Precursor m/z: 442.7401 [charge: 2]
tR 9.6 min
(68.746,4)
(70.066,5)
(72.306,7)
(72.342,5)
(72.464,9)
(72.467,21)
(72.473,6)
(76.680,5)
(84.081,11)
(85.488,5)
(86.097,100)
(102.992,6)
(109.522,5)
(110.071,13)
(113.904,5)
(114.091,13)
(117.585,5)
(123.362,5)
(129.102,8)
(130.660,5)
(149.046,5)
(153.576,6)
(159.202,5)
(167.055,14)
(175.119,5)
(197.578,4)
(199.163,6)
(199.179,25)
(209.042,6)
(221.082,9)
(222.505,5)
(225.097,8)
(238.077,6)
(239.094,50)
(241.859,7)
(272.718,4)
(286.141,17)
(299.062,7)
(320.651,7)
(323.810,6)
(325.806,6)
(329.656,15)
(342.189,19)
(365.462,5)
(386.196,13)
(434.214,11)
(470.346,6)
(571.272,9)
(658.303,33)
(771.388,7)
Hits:
  ILSHQMR	confident, 99%
Modifications: none; Elemental formula: C37H65N13O10S; Intensity explained: 46%; Backbone bonds with an ion: 5 of 6; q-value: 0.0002; From protein: phosphoserine phosphatase (thrH, A0A0K2GIK2); Species: Nitrospira moscoviensis; Stretches of unproven order: Q5-M6
Assigned peaks: 86.097 is imm L/I, 658.303 is y5, 199.179 is a2, 286.141 is y4++, 329.656 is y5++, 386.196 is y6++, 110.071 is imm H, 434.214 is y3, 571.272 is y4, 225.097 is internal SH, 320.651 is y5-H2O++, 771.388 is y6, 175.119 is y1

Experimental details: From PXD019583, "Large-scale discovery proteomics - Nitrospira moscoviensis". Source organism: Nitrospira moscoviensis. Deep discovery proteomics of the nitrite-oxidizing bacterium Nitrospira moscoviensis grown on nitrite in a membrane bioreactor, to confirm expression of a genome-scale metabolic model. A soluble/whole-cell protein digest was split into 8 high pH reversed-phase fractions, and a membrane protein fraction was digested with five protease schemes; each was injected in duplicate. Sample conditions: run type: fraction series; strain: M-1; genome: NZ_CP011801.1; material: cells; medium: NOB mineral salts medium with nitrite; setting: membrane bioreactor, steady state; extract: soluble protein fraction, high pH reversed-phase fractionated; fraction: high pH fraction 6. Proteins were subjected to digestion with trypsin. Acquired on Q Exactive.